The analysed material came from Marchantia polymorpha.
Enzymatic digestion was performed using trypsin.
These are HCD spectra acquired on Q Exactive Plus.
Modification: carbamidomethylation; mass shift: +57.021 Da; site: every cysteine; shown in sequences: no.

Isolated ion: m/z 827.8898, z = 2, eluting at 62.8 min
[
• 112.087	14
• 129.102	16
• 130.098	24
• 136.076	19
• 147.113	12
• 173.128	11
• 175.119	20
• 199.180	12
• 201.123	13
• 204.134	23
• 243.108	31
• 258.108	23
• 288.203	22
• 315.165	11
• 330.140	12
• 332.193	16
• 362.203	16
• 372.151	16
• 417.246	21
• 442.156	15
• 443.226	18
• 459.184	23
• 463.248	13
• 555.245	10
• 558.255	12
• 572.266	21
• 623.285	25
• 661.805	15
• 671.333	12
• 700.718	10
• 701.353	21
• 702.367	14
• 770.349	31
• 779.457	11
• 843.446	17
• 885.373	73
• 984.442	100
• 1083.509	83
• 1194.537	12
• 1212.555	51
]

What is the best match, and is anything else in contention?
ISNQEVVDFCTSAGK, 99%

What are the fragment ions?
129.102 -> y1-H2O, 147.113 -> y1, 173.128 -> a2, 201.123 -> b2, 204.134 -> y2, 243.108 -> NQ internal, 258.108 -> QE internal, 315.165 -> b3, 330.140 -> SNQ internal, 362.203 -> y4, 372.151 -> NQE internal, 443.226 -> b4, 459.184 -> SNQE internal, 463.248 -> y5, 555.245 -> b5-NH3, 572.266 -> b5, 623.285 -> y6, 661.805 -> y12-H2O++, 671.333 -> b6, 770.349 -> y7, 885.373 -> y8, 984.442 -> y9, 1083.509 -> y10, 1194.537 -> y11-H2O, 1212.555 -> y11